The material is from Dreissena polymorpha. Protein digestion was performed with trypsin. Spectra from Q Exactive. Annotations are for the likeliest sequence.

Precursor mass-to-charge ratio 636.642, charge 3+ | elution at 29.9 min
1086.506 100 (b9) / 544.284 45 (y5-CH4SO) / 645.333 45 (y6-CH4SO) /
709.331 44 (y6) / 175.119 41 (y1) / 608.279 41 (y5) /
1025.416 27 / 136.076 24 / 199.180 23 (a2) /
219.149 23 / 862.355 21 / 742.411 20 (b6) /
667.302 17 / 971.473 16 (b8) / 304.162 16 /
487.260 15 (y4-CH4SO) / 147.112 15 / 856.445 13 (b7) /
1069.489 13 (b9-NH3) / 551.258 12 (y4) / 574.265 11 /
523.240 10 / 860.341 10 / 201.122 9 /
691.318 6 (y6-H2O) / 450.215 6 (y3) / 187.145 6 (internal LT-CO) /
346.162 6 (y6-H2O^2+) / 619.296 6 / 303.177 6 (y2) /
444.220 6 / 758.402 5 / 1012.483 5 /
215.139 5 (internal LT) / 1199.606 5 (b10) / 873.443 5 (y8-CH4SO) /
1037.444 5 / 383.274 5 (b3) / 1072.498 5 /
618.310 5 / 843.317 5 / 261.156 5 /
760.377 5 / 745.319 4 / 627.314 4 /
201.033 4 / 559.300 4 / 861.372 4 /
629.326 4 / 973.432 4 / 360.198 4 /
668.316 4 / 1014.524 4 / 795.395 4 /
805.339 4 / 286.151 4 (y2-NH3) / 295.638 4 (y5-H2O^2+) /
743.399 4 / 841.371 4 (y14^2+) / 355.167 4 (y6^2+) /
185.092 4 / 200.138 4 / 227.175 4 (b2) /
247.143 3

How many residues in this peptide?
The peptide is 16 residues long.

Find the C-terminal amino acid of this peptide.
Arginine, symbol R.

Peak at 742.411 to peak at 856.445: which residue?
The step is 114.034; asparagine (N) has residue mass 114.043 and matches it.

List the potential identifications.
IIRETENDDLTGTM[Oxidation]QR
Reliability: almost certain
Not ruled out: none